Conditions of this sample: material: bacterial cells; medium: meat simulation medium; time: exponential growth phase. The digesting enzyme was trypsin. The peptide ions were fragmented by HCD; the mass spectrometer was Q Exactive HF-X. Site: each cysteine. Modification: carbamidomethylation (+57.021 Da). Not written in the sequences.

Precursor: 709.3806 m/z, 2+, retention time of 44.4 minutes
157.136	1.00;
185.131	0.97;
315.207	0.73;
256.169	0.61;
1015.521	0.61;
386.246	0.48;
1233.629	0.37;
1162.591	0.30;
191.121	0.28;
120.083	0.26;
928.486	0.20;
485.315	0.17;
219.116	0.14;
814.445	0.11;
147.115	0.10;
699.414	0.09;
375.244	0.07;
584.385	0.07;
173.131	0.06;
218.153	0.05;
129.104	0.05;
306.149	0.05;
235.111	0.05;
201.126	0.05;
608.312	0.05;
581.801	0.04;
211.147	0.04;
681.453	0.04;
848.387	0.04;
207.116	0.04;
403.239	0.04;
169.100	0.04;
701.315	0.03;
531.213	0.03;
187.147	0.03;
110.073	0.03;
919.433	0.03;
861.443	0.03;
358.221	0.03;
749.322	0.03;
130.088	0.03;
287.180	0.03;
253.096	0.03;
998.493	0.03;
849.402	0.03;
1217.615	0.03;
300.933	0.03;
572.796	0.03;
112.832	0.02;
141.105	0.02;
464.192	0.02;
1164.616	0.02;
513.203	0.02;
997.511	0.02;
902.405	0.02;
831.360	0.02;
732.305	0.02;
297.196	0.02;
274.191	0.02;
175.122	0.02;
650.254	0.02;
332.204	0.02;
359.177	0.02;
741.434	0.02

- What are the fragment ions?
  {"imm. F": 120.083, "y1-H2O": 129.104, "y1-NH3": 130.088, "int(AP-CO)": 141.105, "y1": 147.115, "a2": 157.136, "int(AP)": 169.100, "b2": 185.131, "int(AF-CO)": 191.121, "y2-NH3": 201.126, "int(FS-CO)": 207.116, "y2": 218.153, "int(AF)": 219.116, "int(FS)": 235.111, "b3": 256.169, "y3-H2O": 297.196, "int(AFS)": 306.149, "y3": 315.207, "int(IAF)": 332.204, "a4": 375.244, "y4": 386.246, "b4": 403.239, "y5": 485.315, "y11-H2O++": 572.796, "y11++": 581.801, "y6": 584.385, "y12-H2O++": 608.312, "y7": 699.414, "y8": 814.445, "y9": 928.486, "y10-H2O": 997.511, "y10-NH3": 998.493, "y10": 1015.521, "y11": 1162.591, "y12": 1233.629}

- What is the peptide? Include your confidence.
  AIAFSNDDVVAPAK (very high, 99%)

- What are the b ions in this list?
  b2, b3 and b4.